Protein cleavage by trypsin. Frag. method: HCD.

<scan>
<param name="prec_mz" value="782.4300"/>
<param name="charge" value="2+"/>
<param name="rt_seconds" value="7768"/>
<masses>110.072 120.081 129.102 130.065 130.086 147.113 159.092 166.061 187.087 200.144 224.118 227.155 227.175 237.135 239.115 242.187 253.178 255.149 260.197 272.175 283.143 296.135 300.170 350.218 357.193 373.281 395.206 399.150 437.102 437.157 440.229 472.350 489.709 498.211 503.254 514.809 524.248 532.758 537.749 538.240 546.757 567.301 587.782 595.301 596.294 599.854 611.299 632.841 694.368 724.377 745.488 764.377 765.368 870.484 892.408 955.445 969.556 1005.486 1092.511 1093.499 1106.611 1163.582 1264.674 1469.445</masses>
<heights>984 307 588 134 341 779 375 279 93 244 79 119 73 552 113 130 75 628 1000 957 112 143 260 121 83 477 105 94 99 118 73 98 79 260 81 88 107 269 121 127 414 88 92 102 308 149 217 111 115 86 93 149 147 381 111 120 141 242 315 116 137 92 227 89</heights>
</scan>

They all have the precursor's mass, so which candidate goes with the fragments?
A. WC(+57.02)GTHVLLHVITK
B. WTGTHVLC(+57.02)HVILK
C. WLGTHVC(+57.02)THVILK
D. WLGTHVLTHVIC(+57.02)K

C - WLGTHVC(+57.02)THVILK.

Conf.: 99%
Assigned peaks: 147.113 is y1, 260.197 is y2, 373.281 is y3, 472.350 is y4, 870.484 is y7, 969.556 is y8, 1106.611 is y9, 1264.674 is y11, 632.841 is y11^2, 300.170 is b2, 357.193 is b3, 595.301 is b5, 694.368 is b6, 955.445 is b8, 1092.511 is b9, 546.757 is b9^2, 596.294 is b10^2, 129.102 is y1-18, 130.086 is y1-17, 242.187 is y2-18, 440.229 is b4-18, 537.749 is b9-18^2, 272.175 is a2, 567.301 is a5, 227.175 is int(IL), 237.135 is int(HV), 239.115 is int(TH), 296.135 is int(GTH), 350.218 is int(HVI), 395.206 is int(GTHV), 498.211 is int(THVC(+57.02)), 110.072 is imm. H, 159.092 is imm. W